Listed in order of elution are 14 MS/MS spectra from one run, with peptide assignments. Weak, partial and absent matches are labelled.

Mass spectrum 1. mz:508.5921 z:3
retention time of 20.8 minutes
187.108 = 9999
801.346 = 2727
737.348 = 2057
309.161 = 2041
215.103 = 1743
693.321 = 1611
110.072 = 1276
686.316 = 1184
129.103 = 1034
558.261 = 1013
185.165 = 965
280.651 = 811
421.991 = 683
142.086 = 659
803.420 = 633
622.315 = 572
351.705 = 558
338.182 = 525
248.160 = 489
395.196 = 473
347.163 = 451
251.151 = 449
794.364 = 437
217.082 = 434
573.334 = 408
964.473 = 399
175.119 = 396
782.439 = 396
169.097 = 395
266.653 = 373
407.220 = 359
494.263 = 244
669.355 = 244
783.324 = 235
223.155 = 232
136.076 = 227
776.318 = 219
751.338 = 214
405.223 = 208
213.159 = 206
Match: HLATHGLTPEEYR (prob. 99%)
Chemical formula: C67H102N20O21 | Precursor mass error: +1.1 ppm | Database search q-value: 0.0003 | Order taken from the database: H1-L2, A3-H5, P9-E11
Matched peaks:
| m/z | ion |
|---|---|
| 110.072 | imm. H |
| 136.076 | imm. Y |
| 175.119 | y1 |
| 223.155 | a2 |
| 251.151 | b2 |
| 280.651 | b5^2 |
| 309.161 | b6^2 |
| 338.182 | y2 |
| 347.163 | y5^2 |
| 405.223 | b4-H2O |
| 407.220 | b8-H2O^2 |
| 693.321 | y5 |
| 794.364 | y6 |
| 964.473 | y8 |
Probable second peptide in the scan: DVDGAYM(ox)TK, 2+, precursor 508.22. Ions: b2 215.103, y2 248.160, y3 395.196, y4 558.261, y6 686.316, y7 801.346

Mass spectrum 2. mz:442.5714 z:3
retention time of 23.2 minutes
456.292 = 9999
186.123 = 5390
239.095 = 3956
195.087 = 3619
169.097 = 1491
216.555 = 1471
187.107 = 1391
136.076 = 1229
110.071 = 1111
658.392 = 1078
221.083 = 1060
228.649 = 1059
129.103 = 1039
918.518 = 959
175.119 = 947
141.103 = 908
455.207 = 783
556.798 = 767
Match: NVGHLM(ox)TTPALR (prob. 70%); alternatively NVGHLM(ox)TTPAIR (prob. 20%)
The I/L forms fit the peaks equally well.
Matched peaks for the first candidate:
| m/z | ion |
|---|---|
| 110.071 | imm. H |
| 141.103 | internal-PA-CO |
| 169.097 | internal-PA |
| 175.119 | y1 |
| 186.123 | a2 |
| 195.087 | internal-GH |
| 228.649 | y4^2 |
| 455.207 | internal-GHLM(ox) |
| 456.292 | y4 |
| 556.798 | y10^2 |
| 658.392 | y6 |
| 918.518 | y8 |

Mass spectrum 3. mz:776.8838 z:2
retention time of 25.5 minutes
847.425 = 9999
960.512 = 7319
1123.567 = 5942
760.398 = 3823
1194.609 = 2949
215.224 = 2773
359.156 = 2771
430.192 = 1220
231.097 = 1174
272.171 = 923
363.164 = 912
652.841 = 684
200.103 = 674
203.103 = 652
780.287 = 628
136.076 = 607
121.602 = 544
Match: TEQAYISGSTATAPR (prob. 99%)
Chemical formula: C65H105N19O25 | Precursor mass error: +0.1 ppm | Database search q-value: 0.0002 | Order taken from the database: T1-E2, G8-A13, P14-R15
Matched peaks:
| m/z | ion |
|---|---|
| 136.076 | imm. Y |
| 200.103 | internal-QA |
| 203.103 | a2 |
| 231.097 | b2 |
| 272.171 | y2 |
| 359.156 | b3 |
| 363.164 | internal-QAY |
| 430.192 | b4 |
| 760.398 | y8 |
| 847.425 | y9 |
| 960.512 | y10 |
| 1123.567 | y11 |
| 1194.609 | y12 |

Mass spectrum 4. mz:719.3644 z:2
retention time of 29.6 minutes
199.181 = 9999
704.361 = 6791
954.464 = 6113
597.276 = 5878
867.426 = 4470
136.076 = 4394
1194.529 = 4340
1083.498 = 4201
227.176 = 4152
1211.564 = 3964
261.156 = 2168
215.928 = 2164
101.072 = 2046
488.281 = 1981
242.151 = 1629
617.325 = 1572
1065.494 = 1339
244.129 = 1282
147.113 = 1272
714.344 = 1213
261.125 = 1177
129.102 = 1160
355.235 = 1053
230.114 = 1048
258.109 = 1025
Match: ILQESYSENLNK (prob. 99%)
Chemical formula: C62H100N16O23 | Precursor mass error: -0.3 ppm | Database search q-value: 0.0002 | Order taken from the database: N9-L10
Matched peaks:
| m/z | ion |
|---|---|
| 101.072 | imm. Q |
| 129.102 | y1-H2O |
| 136.076 | imm. Y |
| 147.113 | y1 |
| 199.181 | a2 |
| 227.176 | b2 |
| 230.114 | internal-QE-CO |
| 242.151 | internal-LQ |
| 244.129 | y2-NH3 |
| 258.109 | internal-QE |
| 261.156 | y2 |
| 355.235 | b3 |
| 488.281 | y4 |
| 597.276 | y10-H2O^2 |
| 617.325 | y5 |
| 704.361 | y6 |
| 867.426 | y7 |
| 954.464 | y8 |
| 1065.494 | y9-H2O |
| 1083.498 | y9 |
| 1194.529 | y10-NH3 |
| 1211.564 | y10 |

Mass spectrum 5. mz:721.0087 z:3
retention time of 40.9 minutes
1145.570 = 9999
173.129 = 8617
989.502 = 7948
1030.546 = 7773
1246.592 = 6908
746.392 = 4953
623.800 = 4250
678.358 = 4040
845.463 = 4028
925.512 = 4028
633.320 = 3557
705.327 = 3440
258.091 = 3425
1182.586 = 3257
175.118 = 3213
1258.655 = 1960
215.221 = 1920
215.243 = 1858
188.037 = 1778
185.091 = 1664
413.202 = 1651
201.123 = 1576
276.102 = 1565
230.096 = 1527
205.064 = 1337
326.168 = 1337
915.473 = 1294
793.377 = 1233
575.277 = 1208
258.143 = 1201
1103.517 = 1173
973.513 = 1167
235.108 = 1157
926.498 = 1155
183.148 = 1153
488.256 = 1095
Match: SIGM(ox)AYIYPC(cam)PVDVM(ox)KER (prob. 99%)
Chemical formula: C94H149N23O29S3 | Precursor mass error: -0.5 ppm | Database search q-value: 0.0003 | Order taken from the database: S1-I2, M4-I7, P11-V12, V14-E17
Matched peaks:
| m/z | ion |
|---|---|
| 173.129 | a2 |
| 175.118 | y1 |
| 201.123 | b2 |
| 258.143 | b3 |
| 276.102 | internal-GM(ox)A |
| 575.277 | y9^2 |
| 623.800 | y10^2 |
| 678.358 | y5 |
| 705.327 | y11^2 |
| 793.377 | y6 |
| 925.512 | y8-CH4SO |
| 989.502 | y8 |
| 1182.586 | y10-CH4SO |
| 1246.592 | y10 |
Probable second peptide in the scan: SPIDGQVIC(cam)QVAR, 2+, precursor 721.87. Ions: b2 185.091, b4 413.202, y6 746.392, y7 845.463, y9 1030.546, y10 1145.570, y11 1258.655

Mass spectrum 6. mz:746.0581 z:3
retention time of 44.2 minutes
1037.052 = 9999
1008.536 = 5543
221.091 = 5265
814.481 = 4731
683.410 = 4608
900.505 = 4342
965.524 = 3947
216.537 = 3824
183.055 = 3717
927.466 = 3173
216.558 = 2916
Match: YGSEGDYVVTRPVIGPLNATK (prob. 90%)
Chemical formula: C100H158N26O32 | Precursor mass error: -0.5 ppm | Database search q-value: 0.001 | Order taken from the database: S3-E4, G5-D6, Y7-V8, V9-K21
Matched peaks:
| m/z | ion |
|---|---|
| 221.091 | b2 |
| 683.410 | y13^2 |
| 814.481 | y15^2 |
| 900.505 | y17^2 |
| 1008.536 | y19^2 |
| 1037.052 | y20^2 |

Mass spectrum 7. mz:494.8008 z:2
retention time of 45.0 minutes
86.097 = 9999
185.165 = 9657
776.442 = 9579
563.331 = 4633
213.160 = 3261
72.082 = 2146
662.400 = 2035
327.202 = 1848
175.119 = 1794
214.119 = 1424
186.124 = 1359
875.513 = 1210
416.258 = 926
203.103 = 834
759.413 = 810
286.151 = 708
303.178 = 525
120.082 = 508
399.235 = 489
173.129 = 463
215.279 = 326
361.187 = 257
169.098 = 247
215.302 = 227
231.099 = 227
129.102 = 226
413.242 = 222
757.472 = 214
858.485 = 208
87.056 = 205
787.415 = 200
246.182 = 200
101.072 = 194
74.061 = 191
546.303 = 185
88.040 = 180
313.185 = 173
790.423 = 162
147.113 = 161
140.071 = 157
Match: IVNVFLQR (prob. 99%)
Chemical formula: C46H77N13O11 | Precursor mass error: +0.5 ppm | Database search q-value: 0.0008 | Order taken from the database: none
Matched peaks:
| m/z | ion |
|---|---|
| 72.082 | imm. V |
| 86.097 | imm. L/I |
| 87.056 | imm. N |
| 101.072 | imm. Q |
| 120.082 | imm. F |
| 175.119 | y1 |
| 185.165 | a2 |
| 186.124 | internal-VN-CO |
| 213.160 | b2 |
| 214.119 | internal-VN |
| 286.151 | y2-NH3 |
| 303.178 | y2 |
| 313.185 | internal-VNV |
| 327.202 | b3 |
| 361.187 | internal-NVF |
| 399.235 | y3-NH3 |
| 416.258 | y3 |
| 546.303 | y4-NH3 |
| 563.331 | y4 |
| 662.400 | y5 |
| 759.413 | y6-NH3 |
| 776.442 | y6 |
| 858.485 | y7-NH3 |
| 875.513 | y7 |

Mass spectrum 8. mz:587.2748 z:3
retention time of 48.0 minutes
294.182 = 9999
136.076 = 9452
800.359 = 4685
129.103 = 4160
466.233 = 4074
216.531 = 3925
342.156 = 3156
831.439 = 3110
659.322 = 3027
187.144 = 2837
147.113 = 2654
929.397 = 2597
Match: GFHLGFTAEGNYGDFK (prob. 90%)
Chemical formula: C82H110N20O24 | Precursor mass error: +1.4 ppm | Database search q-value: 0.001 | Order taken from the database: G1-H3, L4-F6, T7-A8, G10-Y12, G13-D14
Matched peaks:
| m/z | ion |
|---|---|
| 129.103 | y1-H2O |
| 136.076 | imm. Y |
| 147.113 | y1 |
| 294.182 | y2 |
| 342.156 | b3 |
| 466.233 | y4 |
| 659.322 | b6 |
| 800.359 | y7 |
| 929.397 | y8 |

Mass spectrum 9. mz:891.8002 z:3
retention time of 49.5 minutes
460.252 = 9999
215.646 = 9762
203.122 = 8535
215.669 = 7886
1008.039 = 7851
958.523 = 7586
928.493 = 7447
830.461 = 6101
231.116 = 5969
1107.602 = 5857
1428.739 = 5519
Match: VMTQSLSAVAEKVDQQGAGSLIGQQK (prob. 90%)
Chemical formula: C112H193N33O40S | Precursor mass error: -0.6 ppm | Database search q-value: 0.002 | Order taken from the database: V1-M2, T3-Q4, S5-A8, V9-K12, V13-Q16, G17-A18, G19-I22, G23-K26
Matched peaks:
| m/z | ion |
|---|---|
| 203.122 | a2 |
| 231.116 | b2 |
| 460.252 | y4 |
| 830.461 | y8 |
| 928.493 | y18^2 |
| 958.523 | y10 |
| 1107.602 | y22^2 |
| 1428.739 | y14 |

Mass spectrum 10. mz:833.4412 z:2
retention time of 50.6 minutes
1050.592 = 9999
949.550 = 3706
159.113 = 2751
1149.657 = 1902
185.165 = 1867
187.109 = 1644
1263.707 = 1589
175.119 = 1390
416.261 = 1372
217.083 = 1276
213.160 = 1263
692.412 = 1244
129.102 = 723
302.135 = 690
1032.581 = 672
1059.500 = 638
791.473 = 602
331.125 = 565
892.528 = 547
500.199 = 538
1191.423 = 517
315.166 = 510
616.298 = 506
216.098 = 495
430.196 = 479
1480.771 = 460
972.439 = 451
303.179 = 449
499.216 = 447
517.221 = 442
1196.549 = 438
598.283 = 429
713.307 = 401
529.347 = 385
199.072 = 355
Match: SVDTNVTGTVYLLQR (prob. 99%)
Chemical formula: C72H120N20O25 | Precursor mass error: -3.3 ppm | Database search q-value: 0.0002 | Order taken from the database: S1-V2
Matched peaks:
| m/z | ion |
|---|---|
| 159.113 | a2 |
| 175.119 | y1 |
| 187.109 | b2 |
| 199.072 | internal-DT-H2O |
| 216.098 | internal-TN |
| 217.083 | internal-DT |
| 302.135 | b3 |
| 303.179 | y2 |
| 315.166 | internal-TNV |
| 331.125 | internal-DTN |
| 416.261 | y3 |
| 430.196 | internal-VDTN |
| 499.216 | b5-H2O |
| 500.199 | b5-NH3 |
| 517.221 | b5 |
| 529.347 | y4 |
| 598.283 | b6-H2O |
| 616.298 | b6 |
| 692.412 | y5 |
| 791.473 | y6 |
| 892.528 | y7 |
| 949.550 | y8 |
| 1032.581 | y9-H2O |
| 1050.592 | y9 |
| 1149.657 | y10 |
| 1263.707 | y11 |

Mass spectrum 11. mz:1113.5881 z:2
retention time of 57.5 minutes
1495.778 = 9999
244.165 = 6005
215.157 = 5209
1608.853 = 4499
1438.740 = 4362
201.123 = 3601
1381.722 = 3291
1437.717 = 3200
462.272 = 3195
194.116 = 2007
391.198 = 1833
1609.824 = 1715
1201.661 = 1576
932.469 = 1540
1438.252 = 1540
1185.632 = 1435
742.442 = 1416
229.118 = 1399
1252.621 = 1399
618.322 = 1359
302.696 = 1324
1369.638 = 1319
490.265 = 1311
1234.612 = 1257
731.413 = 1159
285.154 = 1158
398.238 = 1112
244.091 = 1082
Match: GYLGVQIGGPVNDDVAASLGVPK (prob. 90%)
Chemical formula: C99H160N26O32 | Precursor mass error: -3.4 ppm | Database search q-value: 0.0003 | Order taken from the database: G1-G4, P10-V11, N12-V15, A16-V21, P22-K23
Matched peaks:
| m/z | ion |
|---|---|
| 201.123 | internal-SL |
| 244.165 | y2 |
| 285.154 | internal-GVQ |
| 391.198 | b4 |
| 398.238 | internal-LGVQ |
| 462.272 | a5 |
| 490.265 | b5 |
| 618.322 | b6 |
| 731.413 | b7 |
| 742.442 | y8 |
| 1185.632 | y12 |
| 1252.621 | b13-H2O |
| 1381.722 | y14 |
| 1438.740 | y15 |
| 1495.778 | y16 |
| 1608.853 | y17 |

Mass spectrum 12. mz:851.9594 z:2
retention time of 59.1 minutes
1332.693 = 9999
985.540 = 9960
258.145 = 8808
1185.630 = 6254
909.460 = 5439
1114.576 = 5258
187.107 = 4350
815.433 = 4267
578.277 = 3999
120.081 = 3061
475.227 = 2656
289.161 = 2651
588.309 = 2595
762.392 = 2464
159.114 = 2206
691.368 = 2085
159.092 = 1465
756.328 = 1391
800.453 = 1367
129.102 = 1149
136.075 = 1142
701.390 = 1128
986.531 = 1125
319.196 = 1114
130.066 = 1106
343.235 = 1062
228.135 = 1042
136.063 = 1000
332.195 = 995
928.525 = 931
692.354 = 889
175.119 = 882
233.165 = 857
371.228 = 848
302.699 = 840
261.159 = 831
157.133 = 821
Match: SVAIFAEGINLLGENR (prob. 50%); alternatively SVAIFAEGINILGENR (prob. 50%)
The I/L forms fit the peaks equally well.
Matched peaks for the first candidate:
| m/z | ion |
|---|---|
| 120.081 | imm. F |
| 159.114 | a2 |
| 175.119 | y1 |
| 187.107 | b2 |
| 228.135 | internal-IN |
| 233.165 | internal-IF-CO |
| 258.145 | b3 |
| 261.159 | internal-IF |
| 289.161 | y2 |
| 332.195 | internal-AIF |
| 343.235 | a4 |
| 371.228 | b4 |
| 475.227 | y4 |
| 588.309 | y5 |
| 701.390 | y6 |
| 815.433 | y7 |
| 928.525 | y8 |
| 985.540 | y9 |
| 1114.576 | y10 |
| 1185.630 | y11 |
| 1332.693 | y12 |

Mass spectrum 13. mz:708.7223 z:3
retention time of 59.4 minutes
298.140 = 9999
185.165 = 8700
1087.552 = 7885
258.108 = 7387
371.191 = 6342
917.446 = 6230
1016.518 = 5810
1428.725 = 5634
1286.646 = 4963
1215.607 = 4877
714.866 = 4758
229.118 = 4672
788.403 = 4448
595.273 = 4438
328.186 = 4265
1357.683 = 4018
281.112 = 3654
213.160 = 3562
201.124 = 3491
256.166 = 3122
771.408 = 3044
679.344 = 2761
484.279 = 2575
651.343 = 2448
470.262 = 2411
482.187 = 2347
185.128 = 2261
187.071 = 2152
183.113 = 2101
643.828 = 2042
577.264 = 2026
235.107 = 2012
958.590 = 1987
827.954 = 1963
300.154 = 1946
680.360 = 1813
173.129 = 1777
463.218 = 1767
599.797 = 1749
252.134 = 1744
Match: VLDAALIAAAQAVEHYEIAR (prob. 99%)
Chemical formula: C95H154N26O29 | Precursor mass error: +3.6 ppm | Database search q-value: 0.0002 | Order taken from the database: V1-L2, Y16-R20
Matched peaks:
| m/z | ion |
|---|---|
| 185.128 | internal-AL |
| 185.165 | a2 |
| 187.071 | internal-DA |
| 201.124 | internal-LD-CO |
| 213.160 | b2 |
| 229.118 | internal-LD |
| 256.166 | internal-AAL |
| 258.108 | internal-DAA |
| 300.154 | internal-LDA |
| 328.186 | b3 |
| 371.191 | internal-LDAA |
| 470.262 | b5 |
| 599.797 | y10-NH3^2 |
| 643.828 | y11^2 |
| 651.343 | y5 |
| 679.344 | y12^2 |
| 714.866 | y13^2 |
| 771.408 | y14^2 |
| 788.403 | y6 |
| 827.954 | y15^2 |
| 917.446 | y7 |
| 1016.518 | y8 |
| 1087.552 | y9 |
| 1215.607 | y10 |
| 1286.646 | y11 |
| 1357.683 | y12 |
| 1428.725 | y13 |

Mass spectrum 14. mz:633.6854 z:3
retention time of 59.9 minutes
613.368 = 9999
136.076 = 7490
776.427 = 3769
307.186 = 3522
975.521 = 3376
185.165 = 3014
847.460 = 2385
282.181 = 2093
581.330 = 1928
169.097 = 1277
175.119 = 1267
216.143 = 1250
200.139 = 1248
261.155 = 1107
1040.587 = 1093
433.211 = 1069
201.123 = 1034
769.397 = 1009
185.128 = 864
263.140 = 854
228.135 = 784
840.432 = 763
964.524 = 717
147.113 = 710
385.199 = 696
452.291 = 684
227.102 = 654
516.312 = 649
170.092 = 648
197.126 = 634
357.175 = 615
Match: LVPALVAEMGAAYPELVR (prob. 90%)
Chemical formula: C87H143N21O24S | Precursor mass error: +0.4 ppm | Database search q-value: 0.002 | Order taken from the database: L1-M9, G10-A11, E15-V17
Matched peaks:
| m/z | ion |
|---|---|
| 136.076 | imm. Y |
| 169.097 | internal-PA |
| 175.119 | y1 |
| 185.128 | internal-AL |
| 185.165 | a2 |
| 197.126 | internal-VP |
| 227.102 | internal-PE |
| 282.181 | internal-PAL |
| 307.186 | y5^2 |
| 516.312 | y4 |
| 581.330 | internal-PALVAE |
| 613.368 | y5 |
| 776.427 | y6 |
| 847.460 | y7 |
| 975.521 | y9 |

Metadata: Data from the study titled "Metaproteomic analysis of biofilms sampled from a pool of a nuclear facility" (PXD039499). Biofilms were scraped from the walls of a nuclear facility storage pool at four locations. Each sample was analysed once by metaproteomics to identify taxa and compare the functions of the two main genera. The sample: organism: biofilm bacterial community (Sphingomonas, Caulobacter, Acidovorax); material: biofilm scraped from pool wall; setting: storage pool for radioactive materials in a nuclear facility. Cleaved with trypsin. Data were collected on Q Exactive HF.